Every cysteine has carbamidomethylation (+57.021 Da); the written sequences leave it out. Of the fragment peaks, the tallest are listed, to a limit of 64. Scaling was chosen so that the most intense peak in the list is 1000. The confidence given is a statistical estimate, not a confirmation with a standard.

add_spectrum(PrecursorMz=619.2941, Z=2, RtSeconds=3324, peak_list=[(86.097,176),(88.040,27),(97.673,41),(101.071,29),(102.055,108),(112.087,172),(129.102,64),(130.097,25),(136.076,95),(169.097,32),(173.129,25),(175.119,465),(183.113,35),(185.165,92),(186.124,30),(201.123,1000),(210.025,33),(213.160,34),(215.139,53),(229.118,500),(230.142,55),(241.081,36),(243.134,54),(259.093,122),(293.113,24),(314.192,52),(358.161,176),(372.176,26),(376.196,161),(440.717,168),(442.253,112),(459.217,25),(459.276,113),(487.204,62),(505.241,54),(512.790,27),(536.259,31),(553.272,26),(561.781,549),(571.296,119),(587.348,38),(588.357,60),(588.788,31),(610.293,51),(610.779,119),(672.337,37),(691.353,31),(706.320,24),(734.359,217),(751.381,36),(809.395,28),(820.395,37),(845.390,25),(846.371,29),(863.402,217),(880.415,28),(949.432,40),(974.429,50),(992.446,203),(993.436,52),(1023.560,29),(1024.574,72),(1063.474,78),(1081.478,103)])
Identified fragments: {"y1 +R": 175.119, "y3 +QR": 459.276, "y5 +YE": 751.381, "y5²⁺": 376.196, "y6²⁺ +E": 440.717, "y7²⁺ +E": 505.241, "y8²⁺ +L": 561.781, "b2 +DL": 229.118, "b3 +E": 358.161, "b4 +E": 487.204, "b8": 1063.474, "y2-NH3": 314.192, "y3-NH3": 442.253, "y4-NH3": 571.296, "y5-NH3": 734.359, "y6-NH3": 863.402, "y7-NH3": 992.446, "y8-NH3²⁺": 553.272, "a1": 88.040, "a2": 201.123, "parent-H2O²⁺": 610.293, "parent-NH3²⁺": 610.779, "internal LE-CO": 215.139, "internal EE-H2O": 241.081, "internal LE": 243.134, "internal EE": 259.093, "internal EY": 293.113, "internal LEE": 372.176, "immonium L/I": 86.097, "immonium Q": 101.071, "immonium E": 102.055, "immonium R-NH3": 112.087, "immonium Y": 136.076}
Peptide: DLEEYEQRR - secure
Mods: none
Formula: C51H80N16O20
Theoretical neutral mass: 1236.5735 Da
Intensity explained: 81%
From protein: Uncharacterized protein (LtaPh_3654300, A0A640KW84)
Location: 332-340
Protein's organism: Leishmania tarentolae

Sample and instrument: Species in the dataset: Leishmania tarentolae and Trypanosoma cruzi cruzi. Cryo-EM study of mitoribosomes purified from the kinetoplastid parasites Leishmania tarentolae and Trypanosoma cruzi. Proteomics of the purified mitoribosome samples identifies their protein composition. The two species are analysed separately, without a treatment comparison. Protease: trypsin. MS instrument: Q Exactive | fragmentation: HCD.